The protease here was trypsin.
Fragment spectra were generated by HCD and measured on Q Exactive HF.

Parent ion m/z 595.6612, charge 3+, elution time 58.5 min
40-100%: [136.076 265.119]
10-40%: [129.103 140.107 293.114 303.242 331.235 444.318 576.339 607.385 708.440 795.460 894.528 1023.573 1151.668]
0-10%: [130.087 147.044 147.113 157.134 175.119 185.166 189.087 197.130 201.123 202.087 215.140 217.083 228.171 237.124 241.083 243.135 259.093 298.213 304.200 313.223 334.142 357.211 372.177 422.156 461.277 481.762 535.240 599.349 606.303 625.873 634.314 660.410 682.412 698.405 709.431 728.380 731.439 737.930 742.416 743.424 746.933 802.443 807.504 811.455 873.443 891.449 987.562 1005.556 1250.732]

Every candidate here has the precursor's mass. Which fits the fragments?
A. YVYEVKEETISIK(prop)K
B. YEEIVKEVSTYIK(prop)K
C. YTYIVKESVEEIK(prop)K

B.

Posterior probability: 0.90
Fragment matches: y1-18 at 129.103; y1-17 at 130.087; immonium Y at 136.076; y1 at 147.113; internal-ST at 189.087; internal-EI-28 at 215.140; internal-VK at 228.171; internal-EE-18 at 241.083; internal-EI at 243.135; internal-EE at 259.093; a2 at 265.119; b2 at 293.114; internal-IK(prop) at 298.213; y4(2+) at 304.200; y2-18 at 313.223; y2 at 331.235; internal-VKE at 357.211; internal-EEI at 372.177; b3 at 422.156; y3 at 444.318; internal-YIK(prop) at 461.277; b4 at 535.240; y9(2+) at 576.339; y4 at 607.385; y10(2+) at 625.873; b5 at 634.314; y11(2+) at 682.412; y5 at 708.440; y12-18(2+) at 737.930; y12(2+) at 746.933; y6 at 795.460; y13-18(2+) at 802.443; y13(2+) at 811.455; b7-18 at 873.443; b7 at 891.449; y7 at 894.528; y8-18 at 1005.556; y8 at 1023.573; y9 at 1151.668; y10 at 1250.732